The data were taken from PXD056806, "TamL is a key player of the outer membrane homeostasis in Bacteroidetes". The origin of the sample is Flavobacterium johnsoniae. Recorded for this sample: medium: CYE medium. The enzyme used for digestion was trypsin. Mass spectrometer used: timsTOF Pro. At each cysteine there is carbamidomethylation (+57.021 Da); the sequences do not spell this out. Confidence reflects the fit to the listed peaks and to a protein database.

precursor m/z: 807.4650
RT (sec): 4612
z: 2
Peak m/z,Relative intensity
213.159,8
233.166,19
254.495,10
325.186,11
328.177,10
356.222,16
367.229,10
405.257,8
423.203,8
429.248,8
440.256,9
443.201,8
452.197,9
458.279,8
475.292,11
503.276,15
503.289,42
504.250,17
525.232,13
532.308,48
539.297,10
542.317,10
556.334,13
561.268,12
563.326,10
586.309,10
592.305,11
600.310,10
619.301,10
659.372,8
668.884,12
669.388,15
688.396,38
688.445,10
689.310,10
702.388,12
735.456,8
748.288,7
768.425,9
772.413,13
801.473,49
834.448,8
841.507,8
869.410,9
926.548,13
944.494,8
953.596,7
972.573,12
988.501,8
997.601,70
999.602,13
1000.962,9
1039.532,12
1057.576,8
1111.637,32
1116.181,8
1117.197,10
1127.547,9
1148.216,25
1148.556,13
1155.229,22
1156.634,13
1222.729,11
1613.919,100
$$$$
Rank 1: LFLENPVLGVGAGLSK
Estimated probability: 90%
Chemical formula: C75H124N18O21
Calculated mass: 1612.9188 Da
Precursor mass error: -2.1 ppm
Share of listed intensity explained: 47%
Bonds covered: 6 of 15
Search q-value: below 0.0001
Organism: Flavobacterium johnsoniae
Precursor neutral mass: 1612.915 Da
Order not fixed by the main ion series: L1-E4, P6-V7, G9-V10, A12-K16
What each peak is: 475.29: y(5) | 532.31: y(6) | 688.40: y(8) | 801.47: y(9) | 997.60: y(11) | 1111.64: y(12) | 556.33: y(12)²⁺ | 503.29: b(4) | 926.55: b(8) | 668.88: y(14)-NH3²⁺ | 600.31: b(5)-NH3 | 233.17: a(2) | 1613.92: parent | 669.39: y(14)-NH3²⁺+i